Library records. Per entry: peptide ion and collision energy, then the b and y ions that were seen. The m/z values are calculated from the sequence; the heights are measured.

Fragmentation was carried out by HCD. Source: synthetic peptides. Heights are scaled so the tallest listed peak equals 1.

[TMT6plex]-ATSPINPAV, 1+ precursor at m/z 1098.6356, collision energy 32
189.123 | 0.01 "y2+"
286.176 | 0.12 "y3+"
301.207 | 0.18 "b1+"
400.219 | 0.10 "y4+"
402.255 | 0.27 "b2+"
489.287 | 0.80 "b3+"
586.340 | 0.04 "b4+"
610.356 | 0.12 "y6+"
697.388 | 0.03 "y7+"
699.424 | 0.50 "b5+"
813.467 | 1.00 "b6+"
910.520 | 0.06 "b7+"
981.557 | 0.11 "b8+"

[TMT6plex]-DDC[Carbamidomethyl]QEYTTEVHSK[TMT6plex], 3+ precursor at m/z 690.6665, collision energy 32
300.687 | 0.62 "y3++"
345.197 | 0.04 "b1+"
350.221 | 0.19 "y4++"
376.276 | 0.26 "y1+"
414.742 | 0.06 "y5++"
460.224 | 0.13 "b2+"
463.308 | 0.97 "y2+"
465.266 | 0.12 "y6++"
515.790 | 0.07 "y7++"
597.322 | 0.06 "y8++"
600.367 | 1.00 "y3+"
620.255 | 0.11 "b3+"
661.843 | 0.01 "y9++"
699.435 | 0.29 "y4+"
748.313 | 0.20 "b4+"
804.346 | 0.11 "b11++"
805.888 | 0.03 "y11++"
828.478 | 0.14 "y5+"
847.862 | 0.05 "b12++"
863.401 | 0.01 "y12++"
877.356 | 0.64 "b5+"
929.525 | 0.14 "y6+"
1030.573 | 0.09 "y7+"
1040.419 | 0.24 "b6+"
1141.467 | 0.11 "b7+"
1193.636 | 0.03 "y8+"
1242.515 | 0.05 "b8+"
1371.557 | 0.22 "b9+"
1470.626 | 0.16 "b10+"

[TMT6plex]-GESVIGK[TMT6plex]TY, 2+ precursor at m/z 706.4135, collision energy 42
287.192 | 0.15 "b1+"
416.234 | 0.40 "b2+"
503.266 | 0.91 "b3+"
565.353 | 0.10 "b7++"
602.335 | 1.00 "b4+"
615.877 | 0.03 "b8++"
640.387 | 0.14 "y3+"
715.419 | 0.46 "b5+"
772.440 | 0.21 "b6+"
810.492 | 0.31 "y5+"
909.561 | 0.07 "y6+"
996.593 | 0.09 "y7+"
1125.635 | 0.03 "y8+"

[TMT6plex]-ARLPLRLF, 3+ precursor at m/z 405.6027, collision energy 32
166.086 | 0.30 "y1+"
229.158 | 1.00 "b2++"
279.170 | 0.07 "y2+"
285.700 | 0.20 "b3++"
301.207 | 0.16 "b1+"
323.208 | 0.30 "y5++"
334.226 | 0.07 "b4++"
379.750 | 0.01 "y6++"
390.768 | 0.25 "b5++"
435.271 | 0.14 "y3+"
457.308 | 0.12 "b2+"
457.800 | 0.04 "y7++"
468.819 | 0.03 "b6++"
525.361 | 0.10 "b7++"
548.355 | 0.31 "y4+"
645.408 | 0.81 "y5+"
758.492 | 0.13 "y6+"

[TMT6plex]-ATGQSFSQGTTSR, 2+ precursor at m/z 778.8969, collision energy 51
175.119 | 0.95 "y1+"
262.151 | 0.28 "y2+"
301.207 | 1.00 "b1+"
363.199 | 0.09 "y3+"
402.255 | 0.46 "b2+"
459.276 | 0.55 "b3+"
464.246 | 0.03 "y4+"
521.268 | 0.11 "y5+"
587.335 | 0.87 "b4+"
649.326 | 0.04 "y6+"
674.367 | 0.59 "b5+"
736.358 | 0.06 "y7+"
821.435 | 0.09 "b6+"
883.427 | 0.03 "y8+"
908.468 | 0.04 "b7+"
970.459 | 0.02 "y9+"
1036.526 | 0.01 "b8+"
1256.587 | 0.01 "y12+"

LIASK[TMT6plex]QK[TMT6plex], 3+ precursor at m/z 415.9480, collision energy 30
227.175 | 0.08 "b2+"
376.276 | 0.08 "y1+"
431.300 | 0.06 "y3++"
474.816 | 0.23 "y4++"
504.334 | 0.06 "y2+"
510.334 | 1.00 "y5++"
566.876 | 0.08 "y6++"

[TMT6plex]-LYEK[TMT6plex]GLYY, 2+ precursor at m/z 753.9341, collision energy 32
182.081 | 0.02 "y1+"
343.254 | 0.42 "b1+"
345.145 | 0.06 "y2+"
496.813 | 0.20 "b4++"
506.318 | 0.18 "b2+"
525.323 | 0.43 "b5++"
581.865 | 1.00 "b6++"
635.360 | 0.25 "b3+"
663.397 | 0.75 "b7++"
872.508 | 0.16 "y5+"
992.618 | 0.01 "b4+"
1001.551 | 0.12 "y6+"
1049.640 | 0.02 "b5+"
1162.724 | 0.02 "b6+"
1164.614 | 0.28 "y7+"

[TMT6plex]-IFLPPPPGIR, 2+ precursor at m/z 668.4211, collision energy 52
175.119 | 0.33 "y1+"
270.169 | 0.01 "y5++"
288.203 | 0.03 "y2+"
343.254 | 1.00 "b1+"
345.224 | 0.02 "y3+"
442.277 | 0.15 "y4+"
490.323 | 1.00 "b2+"
539.330 | 0.24 "y5+"
603.407 | 0.74 "b3+"
636.383 | 0.25 "y6+"
733.436 | 0.19 "y7+"
846.520 | 0.02 "y8+"
993.588 | 0.02 "y9+"

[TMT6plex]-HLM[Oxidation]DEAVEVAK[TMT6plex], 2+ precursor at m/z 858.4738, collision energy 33
367.229 | 1.00 "b1+"
376.276 | 0.76 "y1+"
447.313 | 0.46 "y2+"
471.731 | 0.08 "b6++"
480.313 | 0.59 "b2+"
546.381 | 0.47 "y3+"
675.424 | 0.42 "y4+"
742.376 | 0.22 "b4+"
774.492 | 0.23 "y5+"
845.529 | 0.32 "y6+"
871.418 | 0.10 "b5+"
942.455 | 0.12 "b6+"
974.572 | 0.46 "y7+"
1041.524 | 0.10 "b7+"
1089.599 | 0.12 "y8+"
1170.566 | 0.12 "b8+"
1236.634 | 0.13 "y9+"

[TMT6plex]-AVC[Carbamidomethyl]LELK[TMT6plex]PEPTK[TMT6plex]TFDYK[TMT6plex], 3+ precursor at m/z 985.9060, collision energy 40
301.207 | 0.70 "b1+"
376.276 | 0.42 "y1+"
400.276 | 0.42 "b2+"
539.339 | 1.00 "y2+"
560.306 | 0.53 "b3+"
630.374 | 0.03 "y6++"
636.891 | 0.29 "b7++"
654.366 | 0.13 "y3+"
673.390 | 0.27 "b4+"
729.424 | 0.25 "y8++"
749.939 | 0.10 "b9++"
798.465 | 0.03 "b10++"
801.434 | 0.21 "y4+"
802.433 | 0.90 "b5+"
842.472 | 0.15 "y10++"
902.482 | 0.20 "y5+"
915.517 | 0.39 "b6+"
1021.100 | 0.06 "y11++"
1077.642 | 0.03 "y12++"
1078.142 | 0.03 "b13++"
1198.706 | 0.05 "y14++"
1209.189 | 0.08 "b15++"
1259.740 | 0.06 "y6+"
1272.775 | 0.26 "b7+"
1360.788 | 0.03 "y7+"
1457.840 | 0.21 "y8+"
1498.870 | 0.07 "b9+"
1683.936 | 0.17 "y10+"

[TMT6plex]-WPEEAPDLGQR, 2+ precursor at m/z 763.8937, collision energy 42
175.119 | 0.32 "y1+"
303.178 | 0.03 "y2+"
360.199 | 0.09 "y3+"
416.250 | 0.41 "b1+"
473.283 | 1.00 "y4+"
588.310 | 0.03 "y5+"
642.345 | 0.08 "b3+"
685.363 | 0.13 "y6+"
756.400 | 0.17 "y7+"
771.387 | 0.14 "b4+"
842.425 | 0.07 "b5+"
885.442 | 0.08 "y8+"
1014.485 | 0.03 "y9+"
1054.504 | 0.05 "b7+"
1111.538 | 0.23 "y10+"

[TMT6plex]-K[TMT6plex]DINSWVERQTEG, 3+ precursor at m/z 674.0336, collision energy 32
205.082 | 0.01 "y2+"
294.218 | 0.05 "b1++"
306.130 | 0.02 "y3+"
351.731 | 1.00 "b2++"
408.273 | 0.12 "b3++"
465.295 | 0.18 "b4++"
508.811 | 0.17 "b5++"
590.289 | 0.08 "y5+"
601.850 | 0.14 "b6++"
651.385 | 0.15 "b7++"
702.455 | 0.02 "b2+"
715.906 | 0.10 "b8++"
719.332 | 0.05 "y6+"
793.956 | 0.02 "b9++"
818.400 | 0.07 "y7+"
1004.480 | 0.03 "y8+"
1091.512 | 0.04 "y9+"
1205.555 | 0.04 "y10+"
1318.639 | 0.05 "y11+"